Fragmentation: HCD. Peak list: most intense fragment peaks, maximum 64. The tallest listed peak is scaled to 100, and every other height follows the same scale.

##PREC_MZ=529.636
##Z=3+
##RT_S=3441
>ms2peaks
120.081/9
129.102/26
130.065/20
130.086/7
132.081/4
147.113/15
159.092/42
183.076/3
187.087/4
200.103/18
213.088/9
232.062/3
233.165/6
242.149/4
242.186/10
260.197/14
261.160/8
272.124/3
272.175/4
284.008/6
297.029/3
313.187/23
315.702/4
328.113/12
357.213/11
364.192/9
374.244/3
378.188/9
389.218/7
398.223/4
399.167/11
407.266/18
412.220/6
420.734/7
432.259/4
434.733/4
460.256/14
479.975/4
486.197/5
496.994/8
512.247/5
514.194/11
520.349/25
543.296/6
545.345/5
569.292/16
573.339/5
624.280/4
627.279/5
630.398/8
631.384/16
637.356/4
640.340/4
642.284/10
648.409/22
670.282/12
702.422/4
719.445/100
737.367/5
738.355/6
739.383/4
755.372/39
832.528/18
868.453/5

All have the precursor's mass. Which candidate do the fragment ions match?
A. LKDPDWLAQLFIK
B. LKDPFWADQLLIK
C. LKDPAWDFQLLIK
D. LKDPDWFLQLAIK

LKDPDWLAQLFIK, listed as A. A count of matched b and y ions gives 14 for A, 4 for B, 4 for C and 8 for D.

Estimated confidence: 99%
Labelled peaks: 147.11 is y1; 260.20 is y2; 407.27 is y3; 520.35 is y4; 648.41 is y5; 719.45 is y6; 832.53 is y7; 242.19 is b2; 357.21 is b3; 569.29 is b5; 755.37 is b6; 378.19 is b6^2+; 868.45 is b7; 434.73 is b7^2+; 129.10 is y1-H2O; 130.09 is y1-NH3; 631.38 is y5-NH3; 702.42 is y6-NH3; 737.37 is b6-H2O; 200.10 is internal-AQ; 213.09 is internal-DP; 233.17 is internal-LF-CO; 242.15 is internal-QL; 261.16 is internal-LF; 313.19 is internal-LAQ; 328.11 is internal-DPD; 374.24 is internal-LFI; 389.22 is internal-QLF; 399.17 is internal-PDW; 460.26 is internal-AQLF; 512.25 is internal-PDWL; 514.19 is internal-DPDW; 120.08 is imm(F); 159.09 is imm(W)